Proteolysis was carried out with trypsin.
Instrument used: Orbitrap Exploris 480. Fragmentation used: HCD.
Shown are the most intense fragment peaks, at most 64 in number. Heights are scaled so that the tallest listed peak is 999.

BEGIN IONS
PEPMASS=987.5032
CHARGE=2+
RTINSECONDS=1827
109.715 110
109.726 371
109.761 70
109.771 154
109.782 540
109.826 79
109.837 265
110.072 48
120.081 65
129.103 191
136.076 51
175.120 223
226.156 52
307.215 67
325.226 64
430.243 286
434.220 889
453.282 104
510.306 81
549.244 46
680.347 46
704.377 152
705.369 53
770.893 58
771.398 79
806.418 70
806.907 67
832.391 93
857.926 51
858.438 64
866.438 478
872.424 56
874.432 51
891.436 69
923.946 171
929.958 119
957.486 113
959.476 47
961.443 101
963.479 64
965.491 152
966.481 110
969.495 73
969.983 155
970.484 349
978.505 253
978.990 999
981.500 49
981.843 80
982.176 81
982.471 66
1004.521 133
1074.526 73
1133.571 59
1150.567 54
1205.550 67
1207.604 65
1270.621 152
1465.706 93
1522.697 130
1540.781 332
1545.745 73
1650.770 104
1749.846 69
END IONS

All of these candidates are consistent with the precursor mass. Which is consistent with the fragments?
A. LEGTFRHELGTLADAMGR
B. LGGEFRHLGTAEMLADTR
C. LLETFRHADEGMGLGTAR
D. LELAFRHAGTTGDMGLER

Option A. Tally of matched b and y ions: 13 for A, 1 for B, 3 for C and 2 for D.

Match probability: 0.99
Assigned peaks: imm H (110.072), imm F (120.081), y1 (175.120), y4 (434.220), y5 (549.244), b6 (704.377), b14++ (770.893), b14++ 13C (771.398), b15++ (806.418), y16-NH3++ (857.926), y16++ (866.438), y9 (891.436), b8 (970.484), prec-H2O++ (978.505), prec-NH3++ (978.990), y10 (1004.521), y11 (1133.571), y12 (1270.621), b14 (1540.781)